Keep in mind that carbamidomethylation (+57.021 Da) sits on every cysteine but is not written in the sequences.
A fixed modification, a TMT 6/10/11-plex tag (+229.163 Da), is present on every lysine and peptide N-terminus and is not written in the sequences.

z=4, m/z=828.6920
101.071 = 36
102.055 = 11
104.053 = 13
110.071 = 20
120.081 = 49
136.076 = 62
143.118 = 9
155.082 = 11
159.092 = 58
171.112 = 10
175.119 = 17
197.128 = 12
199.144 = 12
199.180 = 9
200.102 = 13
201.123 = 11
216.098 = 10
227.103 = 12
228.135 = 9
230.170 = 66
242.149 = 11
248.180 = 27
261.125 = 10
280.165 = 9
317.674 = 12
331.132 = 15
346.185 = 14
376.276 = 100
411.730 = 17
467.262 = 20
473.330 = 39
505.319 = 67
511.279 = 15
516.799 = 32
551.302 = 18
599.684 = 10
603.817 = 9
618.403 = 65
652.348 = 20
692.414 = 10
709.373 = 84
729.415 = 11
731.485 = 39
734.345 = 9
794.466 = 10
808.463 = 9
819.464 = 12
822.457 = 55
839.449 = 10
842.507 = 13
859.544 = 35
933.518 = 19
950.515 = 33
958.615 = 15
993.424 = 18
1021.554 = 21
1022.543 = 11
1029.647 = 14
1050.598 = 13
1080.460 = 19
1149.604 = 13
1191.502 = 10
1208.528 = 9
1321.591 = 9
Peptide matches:
  SYATGIQAQGGTNINDAMLM[Oxidation]AVQLLEK	55%
  SYATGIQAQGGTNINDAM[Oxidation]LMAVQLLEK	45%
Too few site-determining ions to place the modification firmly.
Measured neutral mass: 3310.739 Da
Identified fragments (best match):
  101.071 imm Q
  102.055 imm E
  104.053 imm M
  136.076 imm Y
  143.118 int(GI-CO)
  171.112 int(GI)
  200.102 int(QA)
  216.098 int(TN)
  228.135 int(NI)
  230.170 intact tag
  242.149 int(IQ)
  261.125 int(LM[Oxidation])
  376.276 y1
  505.319 y2
  551.302 b3
  618.403 y3
  652.348 b4
  709.373 b5
  731.485 y4
  794.466 a6
  822.457 b6
  859.544 y5
  950.515 b7
  958.615 y6
  1021.554 b8
  1029.647 y7
  1149.604 b9

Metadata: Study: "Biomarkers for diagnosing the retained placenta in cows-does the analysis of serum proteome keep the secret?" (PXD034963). Species sampled: Bos taurus. Sample conditions: material: serum; time: 12-24 h after calving; mixed groups: retained placenta and physiologic puerperium samples plus pooled internal standard. Digest: trypsin. MS used: Q Exactive.